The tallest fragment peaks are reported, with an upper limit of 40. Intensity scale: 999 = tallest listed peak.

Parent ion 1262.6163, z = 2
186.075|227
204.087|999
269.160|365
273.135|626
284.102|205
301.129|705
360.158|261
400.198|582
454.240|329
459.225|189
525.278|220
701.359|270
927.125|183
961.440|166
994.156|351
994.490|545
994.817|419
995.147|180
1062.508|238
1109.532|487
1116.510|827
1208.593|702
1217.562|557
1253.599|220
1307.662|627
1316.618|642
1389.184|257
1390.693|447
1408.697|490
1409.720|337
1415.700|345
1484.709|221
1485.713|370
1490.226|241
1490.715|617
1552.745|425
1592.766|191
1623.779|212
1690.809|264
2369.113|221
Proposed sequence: MVEVLAEEAHVVTPMSEFAGQIH (confidence 0.99)
Molecular formula: C111H174N28O35S2
Calculated monoisotopic mass: 2523.2138 Da
Mass error: +1.7 ppm
Intensity explained: 48%
Protein: Vitellogenin (NEMVEDRAFT_v1g205229, A7S177)
Measured neutral mass: 2523.218 Da
Peptide ends: one end was not made by the enzyme
What each peak is: y(2) 269.160, y(4) 454.240, y(5) 525.278, y(10) 1116.510, y(11) 1217.562, y(12) 1316.618, y(13) 1415.700, y(14) 1552.745, y(15) 1623.779, b(3) 360.158, b(4) 459.225, b(10) 1109.532, b(11) 1208.593, b(12) 1307.662, b(13) 1408.697, b(22) 2369.113, b(13)-H2O 1390.693, precursor-H2O++ 1253.599

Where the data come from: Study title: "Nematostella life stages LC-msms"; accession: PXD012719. Biological source: Nematostella vectensis. Enzymatic digestion was performed using trypsin. Instrument = Q Exactive; fragmentation = HCD.